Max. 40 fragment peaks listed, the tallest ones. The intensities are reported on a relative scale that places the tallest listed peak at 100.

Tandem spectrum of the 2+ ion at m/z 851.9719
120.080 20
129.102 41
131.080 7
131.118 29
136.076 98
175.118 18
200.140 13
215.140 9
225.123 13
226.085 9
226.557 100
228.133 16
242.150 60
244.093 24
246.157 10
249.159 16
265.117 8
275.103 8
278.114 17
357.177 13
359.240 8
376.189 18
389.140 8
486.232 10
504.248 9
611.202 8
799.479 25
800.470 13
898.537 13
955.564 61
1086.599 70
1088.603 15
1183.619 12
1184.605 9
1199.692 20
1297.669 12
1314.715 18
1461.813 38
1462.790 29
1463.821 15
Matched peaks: y(10) at 1086.599 | y(9) at 955.564 | b(2) at 242.150 | y(13) at 1461.813 | y(7) at 799.479 | y(11) at 1199.692 | imm(F) at 120.080 | internal FDI at 376.189 | y(1) at 175.118 | y(12) at 1314.715 | internal NL at 228.133 | y(8) at 898.537 | b(2)-NH3 at 225.123 | internal NL-CO at 200.140 | y(12)-NH3 at 1297.669 | y(2) at 246.157 | b(4)-H2O at 486.232 | b(4) at 504.248 | y(3) at 359.240
What it could be:
#1 LQFDIMGVNNLVIAR	99%
Modified residues: none
Elemental formula: C76H127N21O21S
Calculated monoisotopic mass: 1701.9236 Da
Mass error: +3.3 ppm
Cleavages seen: 10 of 14
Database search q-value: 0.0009
Order taken from the database: L1-Q2, N9-V12

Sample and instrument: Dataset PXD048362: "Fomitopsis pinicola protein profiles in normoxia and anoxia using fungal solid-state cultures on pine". Species: Fomitopsis pinicola. Proteolytic enzyme: trypsin. Measured on Orbitrap Exploris 480.